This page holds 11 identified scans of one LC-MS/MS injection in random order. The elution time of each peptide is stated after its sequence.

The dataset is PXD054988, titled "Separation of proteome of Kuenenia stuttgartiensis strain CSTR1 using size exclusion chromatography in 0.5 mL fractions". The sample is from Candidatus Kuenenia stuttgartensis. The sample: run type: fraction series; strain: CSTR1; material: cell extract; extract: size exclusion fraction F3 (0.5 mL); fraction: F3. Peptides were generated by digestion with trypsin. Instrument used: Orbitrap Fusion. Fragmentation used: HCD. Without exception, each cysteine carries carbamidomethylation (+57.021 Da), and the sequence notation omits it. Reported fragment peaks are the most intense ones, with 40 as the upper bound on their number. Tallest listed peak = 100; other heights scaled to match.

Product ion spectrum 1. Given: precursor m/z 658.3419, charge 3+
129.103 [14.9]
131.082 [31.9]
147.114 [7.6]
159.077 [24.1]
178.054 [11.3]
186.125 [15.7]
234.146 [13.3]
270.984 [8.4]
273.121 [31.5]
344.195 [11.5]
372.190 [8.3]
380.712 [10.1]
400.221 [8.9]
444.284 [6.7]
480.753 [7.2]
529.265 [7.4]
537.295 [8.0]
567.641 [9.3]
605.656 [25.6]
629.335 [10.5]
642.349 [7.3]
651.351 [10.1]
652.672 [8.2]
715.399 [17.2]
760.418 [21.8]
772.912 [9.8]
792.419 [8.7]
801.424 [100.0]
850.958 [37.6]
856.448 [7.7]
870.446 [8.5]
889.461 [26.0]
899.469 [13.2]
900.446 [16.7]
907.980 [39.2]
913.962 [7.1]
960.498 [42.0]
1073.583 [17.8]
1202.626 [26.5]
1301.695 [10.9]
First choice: SANVGDKVEIAECRPISK (high, 99%)
Assignments: 147.114 [y1], 234.146 [y2], 444.284 [y4], 760.418 [y6], 380.712 [y6 2+], 889.461 [y7], 960.498 [y8], 480.753 [y8 2+], 1073.583 [y9], 537.295 [y9 2+], 1202.626 [y10], 1301.695 [y11], 651.351 [y11 2+], 715.399 [y12 2+], 772.912 [y13 2+], 801.424 [y14 2+], 850.958 [y15 2+], 567.641 [y15 3+], 907.980 [y16 2+], 605.656 [y16 3+], 629.335 [y17 3+], 159.077 [b2], 273.121 [b3], 372.190 [b4], 900.446 [b9], 870.446 [b16 2+], 913.962 [b17 2+], 129.103 [y1-H2O], 642.349 [y11-H2O 2+], 792.419 [y14-H2O 2+], 899.469 [y16-NH3 2+], 131.082 [a2], 344.195 [a4], 652.672 [precursor-NH3 3+], 400.221 [int. VGDK]
Eluted at 18.2 min

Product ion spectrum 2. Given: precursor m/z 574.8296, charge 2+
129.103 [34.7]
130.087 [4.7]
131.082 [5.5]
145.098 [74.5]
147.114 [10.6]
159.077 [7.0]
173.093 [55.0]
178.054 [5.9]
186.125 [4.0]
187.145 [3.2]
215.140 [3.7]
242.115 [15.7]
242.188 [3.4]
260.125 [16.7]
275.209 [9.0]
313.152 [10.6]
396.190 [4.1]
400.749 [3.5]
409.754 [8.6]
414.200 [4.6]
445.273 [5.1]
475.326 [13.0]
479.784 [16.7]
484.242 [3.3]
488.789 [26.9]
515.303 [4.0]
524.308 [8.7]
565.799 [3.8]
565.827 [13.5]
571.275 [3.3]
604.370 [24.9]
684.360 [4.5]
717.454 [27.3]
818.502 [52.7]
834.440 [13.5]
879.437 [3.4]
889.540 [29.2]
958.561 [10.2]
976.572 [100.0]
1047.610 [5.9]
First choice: TASATIESLKK (high, 99%)
Assignments: 147.114 [y1], 275.209 [y2], 475.326 [y4], 604.370 [y5], 717.454 [y6], 818.502 [y7], 409.754 [y7 2+], 889.540 [y8], 445.273 [y8 2+], 976.572 [y9], 488.789 [y9 2+], 1047.610 [y10], 524.308 [y10 2+], 173.093 [b2], 260.125 [b3], 129.103 [y1-H2O], 130.087 [y1-NH3], 400.749 [y7-H2O 2+], 958.561 [y9-H2O], 479.784 [y9-H2O 2+], 515.303 [y10-H2O 2+], 242.115 [b3-H2O], 313.152 [b4-H2O], 414.200 [b5-H2O], 145.098 [a2], 565.827 [precursor-H2O 2+], 131.082 [int. AS-CO], 159.077 [int. AS], 187.145 [int. TI-CO], 215.140 [int. TI], 242.188 [int. LK]
Eluted at 15.6 min

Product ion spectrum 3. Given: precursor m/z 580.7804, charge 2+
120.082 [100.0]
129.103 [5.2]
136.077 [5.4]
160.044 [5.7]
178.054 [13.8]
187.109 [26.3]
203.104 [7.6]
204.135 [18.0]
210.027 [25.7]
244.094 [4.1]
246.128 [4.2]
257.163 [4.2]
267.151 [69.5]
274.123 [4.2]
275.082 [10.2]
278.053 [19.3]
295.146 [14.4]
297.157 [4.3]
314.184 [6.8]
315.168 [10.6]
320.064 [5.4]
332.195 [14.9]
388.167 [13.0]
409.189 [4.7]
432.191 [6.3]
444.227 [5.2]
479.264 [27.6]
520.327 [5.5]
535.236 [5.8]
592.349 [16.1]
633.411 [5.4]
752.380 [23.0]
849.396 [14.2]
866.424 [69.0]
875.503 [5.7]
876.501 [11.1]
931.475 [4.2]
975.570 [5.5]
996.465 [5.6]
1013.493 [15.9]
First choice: FFNCLFQGK (high, 99%)
Assignments: 204.135 [y2], 332.195 [y3], 479.264 [y4], 592.349 [y5], 752.380 [y6], 866.424 [y7], 1013.493 [y8], 295.146 [b2], 409.189 [b3], 129.103 [y1-H2O], 187.109 [y2-NH3], 314.184 [y3-H2O], 315.168 [y3-NH3], 849.396 [y7-NH3], 996.465 [y8-NH3], 267.151 [a2], 246.128 [int. CL-CO], 274.123 [int. CL], 275.082 [int. NC], 388.167 [int. NCL], 535.236 [int. FNCL], 120.082 [immonium F]
Eluted at 27.7 min

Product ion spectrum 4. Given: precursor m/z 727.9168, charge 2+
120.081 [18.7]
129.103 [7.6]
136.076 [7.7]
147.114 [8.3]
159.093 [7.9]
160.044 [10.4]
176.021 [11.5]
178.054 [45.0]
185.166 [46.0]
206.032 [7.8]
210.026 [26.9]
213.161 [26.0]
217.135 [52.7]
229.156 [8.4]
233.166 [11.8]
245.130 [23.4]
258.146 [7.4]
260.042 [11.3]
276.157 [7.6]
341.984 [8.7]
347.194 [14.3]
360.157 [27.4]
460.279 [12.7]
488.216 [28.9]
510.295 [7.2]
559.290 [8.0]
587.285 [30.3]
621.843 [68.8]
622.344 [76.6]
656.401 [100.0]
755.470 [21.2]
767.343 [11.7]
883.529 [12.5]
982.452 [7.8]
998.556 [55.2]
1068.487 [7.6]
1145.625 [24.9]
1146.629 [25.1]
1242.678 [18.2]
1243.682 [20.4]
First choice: LVPFDQVPVLAEK (high, 99%)
Assignments: 147.114 [y1], 276.157 [y2], 347.194 [y3], 460.279 [y4], 656.401 [y6], 755.470 [y7], 883.529 [y8], 998.556 [y9], 1145.625 [y10], 1242.678 [y11], 621.843 [y11 2+], 213.161 [b2], 129.103 [y1-H2O], 258.146 [y2-H2O], 185.166 [a2], 217.135 [int. PF-CO], 245.130 [int. PF], 360.157 [int. PFD], 488.216 [int. PFDQ], 510.295 [int. PVLAE], 587.285 [int. PFDQV], 120.081 [immonium F], 622.344 [y11 2+ M+1], 1146.629 [y10 M+1], 1243.682 [y11 M+1]
Eluted at 29.1 min

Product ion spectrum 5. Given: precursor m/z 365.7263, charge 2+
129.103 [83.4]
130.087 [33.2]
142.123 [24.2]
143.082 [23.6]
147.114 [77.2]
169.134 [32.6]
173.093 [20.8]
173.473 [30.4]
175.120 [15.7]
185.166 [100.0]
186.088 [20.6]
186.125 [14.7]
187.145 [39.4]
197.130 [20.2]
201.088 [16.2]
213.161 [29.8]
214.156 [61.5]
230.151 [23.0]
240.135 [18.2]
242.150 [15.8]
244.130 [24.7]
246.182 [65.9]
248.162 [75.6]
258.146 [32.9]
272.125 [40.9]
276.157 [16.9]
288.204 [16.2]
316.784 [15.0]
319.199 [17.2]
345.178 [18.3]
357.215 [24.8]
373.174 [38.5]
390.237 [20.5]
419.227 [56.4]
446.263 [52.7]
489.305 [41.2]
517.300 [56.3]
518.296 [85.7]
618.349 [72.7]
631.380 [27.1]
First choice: VLVGNTK (high, 98%)
Assignments: 147.114 [y1], 248.162 [y2], 419.227 [y4], 518.296 [y5], 631.380 [y6], 213.161 [b2], 129.103 [y1-H2O], 130.087 [y1-NH3], 230.151 [y2-H2O], 345.178 [y3-NH3], 185.166 [a2], 357.215 [precursor-NH3 2+]
Eluted at 13.1 min

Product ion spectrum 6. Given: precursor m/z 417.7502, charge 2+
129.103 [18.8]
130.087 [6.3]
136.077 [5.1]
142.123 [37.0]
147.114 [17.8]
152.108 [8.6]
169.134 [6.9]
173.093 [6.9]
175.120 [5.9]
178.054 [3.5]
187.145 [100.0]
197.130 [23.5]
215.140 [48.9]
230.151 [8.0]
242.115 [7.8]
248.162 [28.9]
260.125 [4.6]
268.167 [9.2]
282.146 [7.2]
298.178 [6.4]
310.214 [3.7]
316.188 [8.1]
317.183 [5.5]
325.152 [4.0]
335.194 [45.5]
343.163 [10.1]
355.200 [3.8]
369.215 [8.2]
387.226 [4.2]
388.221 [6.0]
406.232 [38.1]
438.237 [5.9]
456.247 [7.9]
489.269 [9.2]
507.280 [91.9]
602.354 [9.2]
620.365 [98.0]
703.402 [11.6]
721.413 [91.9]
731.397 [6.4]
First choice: ITITASTK (high, 99%)
Assignments: 147.114 [y1], 248.162 [y2], 335.194 [y3], 406.232 [y4], 507.280 [y5], 620.365 [y6], 721.413 [y7], 215.140 [b2], 129.103 [y1-H2O], 130.087 [y1-NH3], 230.151 [y2-H2O], 317.183 [y3-H2O], 388.221 [y4-H2O], 489.269 [y5-H2O], 602.354 [y6-H2O], 703.402 [y7-H2O], 197.130 [b2-H2O], 310.214 [b3-H2O], 187.145 [a2], 173.093 [int. TA], 242.115 [int. TAS-H2O], 260.125 [int. TAS], 298.178 [int. TIT-H2O], 316.188 [int. TIT], 387.226 [int. TITA]
Eluted at 15.1 min

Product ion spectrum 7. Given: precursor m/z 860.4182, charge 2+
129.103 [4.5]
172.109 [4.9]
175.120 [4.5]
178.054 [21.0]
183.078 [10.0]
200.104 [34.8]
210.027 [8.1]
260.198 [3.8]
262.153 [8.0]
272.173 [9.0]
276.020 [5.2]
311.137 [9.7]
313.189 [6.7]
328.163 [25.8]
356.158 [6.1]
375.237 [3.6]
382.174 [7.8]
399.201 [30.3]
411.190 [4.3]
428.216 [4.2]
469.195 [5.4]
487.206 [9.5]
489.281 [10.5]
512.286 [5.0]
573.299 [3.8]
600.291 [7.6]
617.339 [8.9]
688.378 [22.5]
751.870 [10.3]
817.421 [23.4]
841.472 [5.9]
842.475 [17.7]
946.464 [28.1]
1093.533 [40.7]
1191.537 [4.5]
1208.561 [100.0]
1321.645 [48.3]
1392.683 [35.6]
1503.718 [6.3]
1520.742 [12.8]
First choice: AQQAIDFEEAQNLSR (high, 99%)
Assignments: 175.120 [y1], 262.153 [y2], 375.237 [y3], 489.281 [y4], 617.339 [y5], 688.378 [y6], 817.421 [y7], 946.464 [y8], 1093.533 [y9], 1208.561 [y10], 1321.645 [y11], 1392.683 [y12], 1520.742 [y13], 200.104 [b2], 328.163 [b3], 399.201 [b4], 512.286 [b5], 1191.537 [y10-NH3], 1503.718 [y13-NH3], 751.870 [y13-H2O 2+], 183.078 [b2-NH3], 311.137 [b3-NH3], 382.174 [b4-NH3], 172.109 [a2], 313.189 [int. QAI], 428.216 [int. QAID]
Eluted at 23.4 min

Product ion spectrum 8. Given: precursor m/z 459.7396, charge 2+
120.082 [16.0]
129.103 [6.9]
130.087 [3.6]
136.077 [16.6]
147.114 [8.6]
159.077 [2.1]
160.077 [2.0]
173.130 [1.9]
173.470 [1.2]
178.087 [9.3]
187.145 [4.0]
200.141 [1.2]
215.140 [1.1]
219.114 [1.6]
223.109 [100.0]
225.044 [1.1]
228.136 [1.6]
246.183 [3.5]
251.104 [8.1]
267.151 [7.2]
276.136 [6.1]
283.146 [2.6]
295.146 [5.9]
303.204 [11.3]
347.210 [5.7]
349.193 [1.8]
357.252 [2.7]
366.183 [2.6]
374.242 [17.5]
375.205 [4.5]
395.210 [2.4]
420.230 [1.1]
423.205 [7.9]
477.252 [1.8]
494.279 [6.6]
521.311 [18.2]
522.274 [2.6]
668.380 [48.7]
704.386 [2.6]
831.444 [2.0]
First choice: SYFFAGVK (high, 99%)
Assignments: 147.114 [y1], 246.183 [y2], 303.204 [y3], 374.242 [y4], 521.311 [y5], 668.380 [y6], 831.444 [y7], 251.104 [b2], 129.103 [y1-H2O], 130.087 [y1-NH3], 223.109 [a2], 219.114 [int. FA], 228.136 [int. AGV], 267.151 [int. FF-CO], 276.136 [int. FAG], 295.146 [int. FF], 366.183 [int. FFA], 375.205 [int. FAGV], 423.205 [int. FFAG], 120.082 [immonium F], 136.077 [immonium Y]
Eluted at 24.0 min

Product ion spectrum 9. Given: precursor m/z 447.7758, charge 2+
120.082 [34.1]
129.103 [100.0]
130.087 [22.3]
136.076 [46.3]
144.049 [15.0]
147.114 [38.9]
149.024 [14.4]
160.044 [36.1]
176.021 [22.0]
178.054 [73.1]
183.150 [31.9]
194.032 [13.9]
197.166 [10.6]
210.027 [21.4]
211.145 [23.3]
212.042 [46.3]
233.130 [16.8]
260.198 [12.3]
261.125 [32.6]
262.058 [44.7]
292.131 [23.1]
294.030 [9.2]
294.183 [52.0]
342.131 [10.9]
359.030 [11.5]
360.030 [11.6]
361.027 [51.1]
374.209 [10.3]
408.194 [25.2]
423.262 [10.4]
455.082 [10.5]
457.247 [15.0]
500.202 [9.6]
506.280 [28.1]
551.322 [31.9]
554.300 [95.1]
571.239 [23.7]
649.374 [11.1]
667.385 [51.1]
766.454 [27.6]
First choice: KVLPYFK (high, 99%)
Assignments: 147.114 [y1], 294.183 [y2], 457.247 [y3], 554.300 [y4], 667.385 [y5], 766.454 [y6], 129.103 [y1-H2O], 130.087 [y1-NH3], 211.145 [b2-NH3], 374.209 [int. LPY], 408.194 [int. PYF], 120.082 [immonium F], 136.076 [immonium Y]
Eluted at 20.6 min

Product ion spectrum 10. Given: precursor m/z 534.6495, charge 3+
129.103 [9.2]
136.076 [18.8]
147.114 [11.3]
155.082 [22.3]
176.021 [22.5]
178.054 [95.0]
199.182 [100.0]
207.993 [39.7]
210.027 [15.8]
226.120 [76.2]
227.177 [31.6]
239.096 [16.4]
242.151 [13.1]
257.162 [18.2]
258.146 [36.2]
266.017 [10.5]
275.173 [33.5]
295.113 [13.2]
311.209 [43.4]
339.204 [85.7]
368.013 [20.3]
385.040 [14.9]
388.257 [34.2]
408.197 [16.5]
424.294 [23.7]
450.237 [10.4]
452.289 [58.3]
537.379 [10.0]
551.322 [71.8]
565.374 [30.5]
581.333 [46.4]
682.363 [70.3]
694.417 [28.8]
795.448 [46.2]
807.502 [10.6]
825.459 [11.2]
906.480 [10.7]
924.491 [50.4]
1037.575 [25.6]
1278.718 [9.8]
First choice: LLPGALIELMYIQK (high, 99%)
Assignments: 147.114 [y1], 275.173 [y2], 388.257 [y3], 551.322 [y4], 682.363 [y5], 795.448 [y6], 924.491 [y7], 1037.575 [y8], 1278.718 [y11], 227.177 [b2], 452.289 [b5], 565.374 [b6], 807.502 [b8], 129.103 [y1-H2O], 257.162 [y2-H2O], 258.146 [y2-NH3], 906.480 [y7-H2O], 199.182 [a2], 424.294 [a5], 537.379 [a6], 155.082 [int. PG], 226.120 [int. PGA], 242.151 [int. IQ], 295.113 [int. MY], 339.204 [int. LPGA], 408.197 [int. LMY], 581.333 [int. PGALIE], 136.076 [immonium Y]
Eluted at 36.1 min

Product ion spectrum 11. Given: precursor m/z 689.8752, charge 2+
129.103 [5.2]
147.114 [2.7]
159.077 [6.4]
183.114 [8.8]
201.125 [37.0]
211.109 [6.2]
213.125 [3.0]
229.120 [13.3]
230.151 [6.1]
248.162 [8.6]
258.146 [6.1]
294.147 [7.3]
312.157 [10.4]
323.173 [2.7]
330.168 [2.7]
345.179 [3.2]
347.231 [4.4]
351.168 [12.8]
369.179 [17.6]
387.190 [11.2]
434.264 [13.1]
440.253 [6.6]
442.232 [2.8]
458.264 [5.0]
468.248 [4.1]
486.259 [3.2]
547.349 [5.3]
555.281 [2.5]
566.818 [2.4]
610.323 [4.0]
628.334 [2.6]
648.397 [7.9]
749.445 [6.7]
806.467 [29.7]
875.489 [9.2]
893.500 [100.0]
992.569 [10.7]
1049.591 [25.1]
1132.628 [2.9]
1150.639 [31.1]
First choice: EVTGVSGTTLSVTK (high, 99%)
Assignments: 147.114 [y1], 248.162 [y2], 347.231 [y3], 434.264 [y4], 547.349 [y5], 648.397 [y6], 749.445 [y7], 806.467 [y8], 893.500 [y9], 992.569 [y10], 1049.591 [y11], 1150.639 [y12], 229.120 [b2], 330.168 [b3], 387.190 [b4], 486.259 [b5], 129.103 [y1-H2O], 230.151 [y2-H2O], 875.489 [y9-H2O], 1132.628 [y12-H2O], 566.818 [y12-H2O 2+], 211.109 [b2-H2O], 312.157 [b3-H2O], 369.179 [b4-H2O], 468.248 [b5-H2O], 555.281 [b6-H2O], 201.125 [a2], 458.264 [a5], 159.077 [int. TG], 258.146 [int. VTG], 345.179 [int. TGVS]
Eluted at 19.9 min